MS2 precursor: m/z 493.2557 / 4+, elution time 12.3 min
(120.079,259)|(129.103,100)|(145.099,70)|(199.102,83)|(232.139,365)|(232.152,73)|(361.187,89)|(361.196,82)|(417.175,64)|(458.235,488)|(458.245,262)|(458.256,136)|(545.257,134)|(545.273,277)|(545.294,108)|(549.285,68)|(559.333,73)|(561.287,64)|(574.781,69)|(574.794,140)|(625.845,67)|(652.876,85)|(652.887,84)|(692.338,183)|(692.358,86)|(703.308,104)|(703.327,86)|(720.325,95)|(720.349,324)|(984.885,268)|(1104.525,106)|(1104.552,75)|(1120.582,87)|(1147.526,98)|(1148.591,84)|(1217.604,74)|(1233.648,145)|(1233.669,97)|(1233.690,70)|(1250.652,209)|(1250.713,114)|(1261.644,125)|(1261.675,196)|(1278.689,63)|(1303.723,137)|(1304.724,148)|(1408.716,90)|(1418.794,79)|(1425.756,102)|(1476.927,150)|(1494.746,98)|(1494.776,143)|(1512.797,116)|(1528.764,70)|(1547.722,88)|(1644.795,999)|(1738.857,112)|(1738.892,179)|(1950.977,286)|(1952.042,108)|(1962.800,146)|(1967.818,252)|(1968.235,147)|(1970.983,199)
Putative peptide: (+42.01)-SRRYDSRTTIFSPEGR
Estimated confidence: 0.90
Formula: C83H132N28O28; Monoisotopic mass: 1968.9766 Da; Error: +8.7 ppm; Matched intensity: 38%; Organism: Homo sapiens; Order taken from the database: S1-R3, Y4-D5, S6-I10, G15-R16
Annotated peaks: 120.08: imm F, 232.14: y2, 361.19: y3, 458.24: y4, 545.27: y5, 574.78: b9-NH3^2, 625.85: y11^2, 692.34: y6, 692.36: a5, 703.31: b5-NH3, 720.35: b5, 1147.53: b9-H2O, 1148.59: b9-NH3, 1233.65: y11-NH3, 1250.65: y11, 1261.64: b10-NH3, 1278.69: b10, 1408.72: b11-NH3, 1425.76: b11, 1494.75: b12-H2O, 1512.80: b12, 1528.76: y13, 1738.86: b14

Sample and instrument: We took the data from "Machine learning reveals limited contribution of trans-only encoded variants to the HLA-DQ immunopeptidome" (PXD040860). The sample under study is from Homo sapiens. HLA-DQ-bound peptides were purified with an HLA-DQ-specific antibody from 16 HLA-homozygous B lymphoblastoid cell lines covering 14 frequent HLA-DQ molecules. The data were used to train and evaluate a peptide presentation predictor and to test whether trans-only HLA-DQ alpha/beta variants contribute to the HLA-DQ immunopeptidome. Each cell line's eluate was fractionated by reversed-phase HPLC, and each fraction was run separately. Sample details: run type: fraction series; strain: IHW09075; material: HLA-homozygous B lymphoblastoid cells; medium: RPMI with 15% fetal bovine serum and sodium pyruvate; extract: HLA-DQ-bound peptides (SPVL3 antibody affinity eluate); fraction: RP-HPLC fraction 19. The peptides were analyzed without enzymatic digestion. The instrument in this experiment was TripleTOF 5600.